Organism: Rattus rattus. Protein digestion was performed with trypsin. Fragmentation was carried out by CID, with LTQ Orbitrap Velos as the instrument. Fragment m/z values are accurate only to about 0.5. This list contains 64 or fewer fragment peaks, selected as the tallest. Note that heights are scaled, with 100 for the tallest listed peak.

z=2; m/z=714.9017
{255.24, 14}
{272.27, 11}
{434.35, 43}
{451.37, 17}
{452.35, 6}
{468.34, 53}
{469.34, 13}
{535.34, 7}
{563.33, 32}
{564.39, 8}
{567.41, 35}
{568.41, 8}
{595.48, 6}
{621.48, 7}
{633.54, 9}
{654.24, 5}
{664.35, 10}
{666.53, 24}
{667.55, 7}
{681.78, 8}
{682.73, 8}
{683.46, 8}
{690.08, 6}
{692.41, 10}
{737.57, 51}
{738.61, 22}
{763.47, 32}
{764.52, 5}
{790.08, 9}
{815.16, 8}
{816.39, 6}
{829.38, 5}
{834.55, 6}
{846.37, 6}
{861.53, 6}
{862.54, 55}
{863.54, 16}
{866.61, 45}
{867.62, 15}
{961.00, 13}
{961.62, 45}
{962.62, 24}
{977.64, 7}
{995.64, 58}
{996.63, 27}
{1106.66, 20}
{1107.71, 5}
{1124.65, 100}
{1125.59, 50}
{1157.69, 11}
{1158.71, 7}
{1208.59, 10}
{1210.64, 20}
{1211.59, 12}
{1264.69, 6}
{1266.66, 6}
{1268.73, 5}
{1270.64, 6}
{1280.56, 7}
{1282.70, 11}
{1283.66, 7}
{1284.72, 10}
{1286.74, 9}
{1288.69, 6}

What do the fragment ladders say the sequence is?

For precursor m/z 714.9017 and charge 2+: neutral mass 1427.789 Da.

The y ladder begins at 19.018 (water plus a proton) and is read from the C-terminus:
y2 272.27: +253.25 = a gap that fits P + R (order open)
y4 468.34: +196.07 = a gap that fits P + V (order open)
y5 567.41: +99.07 = V
y6 666.53: +99.12 = V
y7 737.57: +71.04 = A
y8 866.61: +129.04 = E
y9 995.64: +129.03 = E
MH+ minus the last y ion: 433.16 = E with the terminal +304.21

Here is the b series, read from the N-terminus and starting from a proton (1.007):
b1 434.35: +433.34 = E with the terminal +304.21
b2 563.33: +128.98 = E
b3 692.41: +129.08 = E
b4 763.47: +71.06 = A
b5 862.54: +99.07 = V
b6 961.62: +99.08 = V
b8 1157.69: +196.07 = a gap that fits P + V (order open)
(MH+ - H2O) less the final b ion: 253.10 = a gap that fits P + R (order open)

These steps get as far as [iTRAQ8plex]-EEEAVV<gap 196.07><gap 253.25>, leaving the gaps open.

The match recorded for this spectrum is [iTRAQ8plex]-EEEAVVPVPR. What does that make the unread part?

Gap 196.07 -> PV (196.121)
Gap 253.25 -> PR (253.154)
The peptide's calculated mass is 1427.793 Da.

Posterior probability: 99%
Matched peaks: [(995.64, "y9"), (862.54, "b5"), (468.34, "y4"), (737.57, "y7"), (866.61, "y8"), (961.62, "b6"), (434.35, "b1"), (567.41, "y5"), (763.47, "b4"), (563.33, "b2"), (996.63, "y9 13C"), (666.53, "y6"), (962.62, "b6 13C"), (738.61, "y7 13C"), (451.37, "y4-NH3"), (863.54, "b5 13C"), (867.62, "y8 13C"), (255.24, "y2-NH3"), (469.34, "y4 13C"), (272.27, "y2"), (1157.69, "b8"), (692.41, "b3"), (664.35, "a3"), (564.39, "b2 13C"), (568.41, "y5 13C"), (1158.71, "b8 13C"), (535.34, "a2"), (667.55, "y6 13C"), (977.64, "y9-H2O"), (834.55, "a5"), (452.35, "y4-NH3 13C"), (764.52, "b4 13C")]